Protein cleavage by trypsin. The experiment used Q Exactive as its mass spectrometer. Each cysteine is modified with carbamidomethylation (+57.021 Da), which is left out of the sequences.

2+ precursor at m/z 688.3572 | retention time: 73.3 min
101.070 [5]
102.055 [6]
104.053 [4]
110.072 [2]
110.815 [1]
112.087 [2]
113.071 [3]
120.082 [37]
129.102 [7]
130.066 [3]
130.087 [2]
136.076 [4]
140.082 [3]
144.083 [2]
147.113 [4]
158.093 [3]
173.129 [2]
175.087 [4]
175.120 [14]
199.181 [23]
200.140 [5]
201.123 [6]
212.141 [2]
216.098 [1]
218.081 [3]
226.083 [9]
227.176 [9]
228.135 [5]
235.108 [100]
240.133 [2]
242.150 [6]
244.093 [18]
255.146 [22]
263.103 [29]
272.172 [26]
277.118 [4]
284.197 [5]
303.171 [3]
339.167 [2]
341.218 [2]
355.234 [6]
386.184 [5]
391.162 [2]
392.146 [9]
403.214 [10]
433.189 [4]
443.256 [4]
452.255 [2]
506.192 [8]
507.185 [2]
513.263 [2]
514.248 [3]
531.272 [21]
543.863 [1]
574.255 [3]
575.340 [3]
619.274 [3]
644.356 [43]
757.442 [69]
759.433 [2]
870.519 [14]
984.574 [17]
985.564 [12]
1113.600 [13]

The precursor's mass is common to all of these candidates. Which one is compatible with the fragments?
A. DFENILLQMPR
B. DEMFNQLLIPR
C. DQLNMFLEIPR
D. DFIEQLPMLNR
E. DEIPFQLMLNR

Option A. Per candidate, the matched b and y ions number 13 for A, 2 for B, 3 for C, 3 for D and 1 for E.

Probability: 0.99
Peak identities: 235.11 (a2); 757.44 (y6); 644.36 (y5); 120.08 (imm(F)); 263.10 (b2); 272.17 (y2); 199.18 (internal IL-CO); 255.15 (y2-NH3); 531.27 (y4); 244.09 (internal EN); 984.57 (y8); 870.52 (y7); 175.12 (y1); 1113.60 (y9); 403.21 (y3); 227.18 (internal IL); 392.15 (b3); 226.08 (internal EN-H2O); 506.19 (b4); 102.06 (imm(E)); 355.23 (internal LLQ); 242.15 (internal LQ); 228.14 (internal NI); 200.14 (internal NI-CO); 101.07 (imm(Q)); 386.18 (y3-NH3); 104.05 (imm(M)); 277.12 (internal FE); 158.09 (y1-NH3); 514.25 (y4-NH3); 619.27 (b5); 391.16 (internal FEN); 112.09 (imm(R-NH3)); 341.22 (internal NIL); 513.26 (y4-H2O); 216.10 (internal EN-CO)